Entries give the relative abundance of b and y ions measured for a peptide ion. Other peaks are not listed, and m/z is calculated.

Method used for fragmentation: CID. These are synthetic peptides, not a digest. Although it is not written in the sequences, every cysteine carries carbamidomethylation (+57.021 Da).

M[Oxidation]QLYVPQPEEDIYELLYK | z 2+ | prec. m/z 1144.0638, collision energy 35
389.185 6 b3
423.260 1 y3
536.344 1 y4
552.249 10 b4
651.317 21 b5
665.387 1 y5
818.909 2 y13^2+
828.450 2 y6
868.443 3 y14^2+
876.428 6 b7
941.534 2 y7
1006.517 3 y16^2+
1056.561 2 y8
1102.524 3 b9
1185.604 2 y9
1411.699 16 y11
1459.677 1 b12
1539.758 2 y12
1636.810 100 y13
1735.879 13 y14
1751.783 1 b14
1864.867 2 b15
1898.942 4 y15

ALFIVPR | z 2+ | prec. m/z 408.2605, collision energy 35
185.128 30 b2
272.172 9 y2
316.200 78 y5^2+
332.197 25 b3
371.240 32 y3
372.742 6 y6^2+
445.281 18 b4
484.324 39 y4
544.349 6 b5
631.393 100 y5

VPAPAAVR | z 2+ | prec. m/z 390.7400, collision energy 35
197.128 11 b2
257.161 10 y5^2+
268.166 11 b3
292.679 10 y6^2+
341.206 100 y7^2+
416.262 3 y4
513.314 35 y5
584.352 24 y6
681.404 5 y7

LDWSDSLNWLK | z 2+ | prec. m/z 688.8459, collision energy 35
229.118 9 b2
260.197 11 y2
415.198 14 b3
438.235 1 y7^2+
446.276 25 y3
502.230 16 b4
560.319 43 y4
574.790 100 y9^2+
617.257 20 b5
632.304 7 y10^2+
673.403 17 y5
704.289 6 b6
760.435 40 y6
817.373 18 b7
875.462 57 y7
931.416 14 b8
962.494 77 y8
1117.495 15 b9
1148.573 43 y9
1230.579 18 b10
1263.600 9 y10

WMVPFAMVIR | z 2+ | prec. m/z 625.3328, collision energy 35
318.127 36 b2
387.271 1 y3
417.195 32 b3
466.773 14 y8^2+
518.312 2 y4
589.349 2 y5
732.354 1 b6
736.417 2 y6
833.470 100 y7
932.539 23 y8
1063.579 1 y9

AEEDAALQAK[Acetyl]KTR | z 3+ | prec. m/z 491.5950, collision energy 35
201.087 9 b2
330.130 1 b3
387.235 1 y6^2+
443.777 3 y7^2+
479.296 4 y8^2+
514.814 4 y9^2+
572.328 15 y10^2+
636.849 100 y11^2+
701.370 5 y12^2+

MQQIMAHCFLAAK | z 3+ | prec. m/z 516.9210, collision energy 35
260.106 19 b2
388.165 6 b3
402.271 2 y4
420.696 4 b7^2+
423.718 7 y7^2+
459.237 7 y8^2+
501.249 16 b4
524.757 8 y9^2+
549.340 2 y5
581.299 27 y10^2+
630.788 1 b10^2+
632.289 2 b5
645.328 100 y11^2+
666.307 5 b11^2+
701.825 5 b12^2+
703.327 2 b6
709.370 48 y6
846.429 2 y7
917.466 2 y8
1048.507 2 y9

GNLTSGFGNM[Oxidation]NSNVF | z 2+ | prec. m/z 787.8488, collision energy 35
265.155 14 y2
285.156 9 b3
386.203 41 b4
473.235 9 b5
530.257 5 b6
580.273 5 y5
677.325 41 b7
727.308 9 y6
734.347 14 b8
841.351 14 y7
898.372 100 y8
995.425 9 b10
1045.441 14 y9
1102.462 36 y10
1109.468 9 b11
1189.494 59 y11
1196.500 18 b12
1290.542 23 y12
1310.543 18 b13
1409.611 5 b14

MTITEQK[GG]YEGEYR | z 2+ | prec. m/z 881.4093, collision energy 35
338.182 36 y2
346.180 1 b3
447.227 6 b4
467.225 8 y3
524.246 54 y4
529.749 1 y7^2+
555.268 2 b8^2+
576.270 5 b5
593.778 5 y8^2+
653.289 42 y5
658.299 3 y9^2+
704.328 7 b6
708.823 48 y10^2+
765.365 24 y11^2+
816.352 100 y6
946.466 19 b7
1058.490 42 y7
1109.530 12 b8
1186.549 42 y8
1238.572 20 b9
1295.594 3 b10
1315.591 26 y9
1416.639 23 y10
1424.636 12 b11
1529.723 3 y11
1587.700 7 b12

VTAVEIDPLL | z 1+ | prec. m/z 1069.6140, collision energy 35
342.239 9 y3
371.229 4 b4
457.266 16 y4
500.271 13 b5
570.350 11 y5
613.356 28 b6
699.392 10 y6
728.383 100 b7
798.461 11 y7
825.435 36 b8
869.498 7 y8
938.519 81 b9

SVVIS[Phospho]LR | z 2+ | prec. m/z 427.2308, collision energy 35
175.119 2 y1
187.108 39 b2
286.176 15 b3
288.203 3 y2
334.181 25 y5^2+
383.715 2 y6^2+
399.260 86 b4
455.201 11 y3
568.285 30 y4
667.354 100 y5

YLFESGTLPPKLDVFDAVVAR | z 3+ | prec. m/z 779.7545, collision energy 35
277.155 6 b2
345.224 2 y3
424.223 2 b3
444.293 3 y4
515.330 11 y5
553.266 3 b4
617.329 2 b11^2+
630.357 8 y6
640.298 3 b5
665.380 4 y12^2+
673.871 1 b12^2+
697.319 1 b6
713.906 100 y13^2+
731.385 4 b13^2+
770.448 12 y14^2+
798.367 2 b7
820.972 6 y15^2+
849.483 18 y16^2+
854.453 3 b15^2+
876.494 4 y8
892.999 39 y17^2+
911.451 18 b8
947.485 4 b17^2+
957.520 22 y18^2+
991.521 4 y9
997.019 2 b18^2+
1031.054 88 y19^2+
1046.554 2 b19^2+
1087.596 3 y20^2+
1105.556 2 b10

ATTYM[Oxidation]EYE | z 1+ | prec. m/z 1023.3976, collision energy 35
311.124 2 y2
440.166 13 y3
584.238 12 b5
587.202 20 y4
713.281 33 b6
750.265 14 y5
851.313 17 y6
876.344 100 b7
952.360 1 y7